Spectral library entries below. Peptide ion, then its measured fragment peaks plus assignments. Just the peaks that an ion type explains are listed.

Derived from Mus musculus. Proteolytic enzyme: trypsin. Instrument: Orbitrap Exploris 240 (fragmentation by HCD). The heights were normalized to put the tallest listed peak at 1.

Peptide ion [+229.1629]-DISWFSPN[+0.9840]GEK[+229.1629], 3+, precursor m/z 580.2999
120.079 (0.78) <imm(F)>
157.095 (0.07) <internal SP-CO>
159.089 (0.19) <imm(W)>
167.079 (0.04) <internal SP-H2O>
185.089 (0.02) <internal SP>
213.084 (0.10) <internal PN[+0.9840]>
230.167 (0.21) <tag ion>
235.104 (0.03) <internal FS>
270.104 (0.01) <internal PN[+0.9840]G>
274.115 (0.01) <internal SW>
300.115 (0.01) <internal SPN[+0.9840]>
345.192 (0.25) <b1>
376.270 (0.25) <y1>
378.702 (0.04) <y5-H2O++>
387.708 (0.42) <y5++>
399.146 (0.01) <internal PN[+0.9840]GE>
430.280 (0.10) <a2>
431.222 (0.02) <y6++>
458.274 (0.22) <b2>
487.301 (0.03) <y2-H2O>
505.311 (0.10) <y2>
517.310 (0.09) <a3>
527.294 (0.18) <b3-H2O>
544.324 (0.02) <y3-H2O>
545.305 (0.74) <b3>
562.331 (0.61) <y3>
659.347 (0.08) <y4-H2O>
660.328 (0.08) <y4-NH3>
677.355 (1.00) <y4>
703.386 (0.36) <a4>
713.370 (0.18) <b4-H2O>
731.380 (0.48) <b4>
756.396 (0.06) <y5-H2O>
774.407 (0.29) <y5>
850.452 (0.11) <a5>
860.439 (0.02) <b5-H2O>
861.440 (0.02) <y6>
878.446 (0.14) <b5>
937.484 (0.06) <a6>
947.465 (0.04) <b6-H2O>
965.477 (0.06) <b6>
Assignment confidence: very strong, 99%

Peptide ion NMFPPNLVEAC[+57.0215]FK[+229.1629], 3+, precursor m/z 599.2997
120.079 (0.65) <imm(F)>
133.041 (0.23) <imm(C(cam))>
212.099 (0.29) <internal PN>
218.092 (0.34) <a2>
229.061 (0.08) <b2-NH3>
230.166 (0.47) <tag ion>
246.086 (0.20) <b2>
309.151 (0.68) <internal PPN>
325.181 (0.13) <internal PNL>
376.127 (0.06) <b3-NH3>
376.270 (1.00) <y1>
393.153 (0.23) <b3>
422.233 (0.34) <internal PPNL>
521.300 (0.21) <internal PPNLV>
523.335 (0.83) <y2>
650.340 (0.11) <internal PPNLVE>
683.364 (0.51) <y3>
701.293 (0.12) <b6>
754.398 (0.43) <y4>
814.376 (0.14) <b7>
883.440 (0.34) <y5>
982.505 (0.10) <y6>
1095.589 (0.08) <y7>
Assignment confidence: very strong, 99%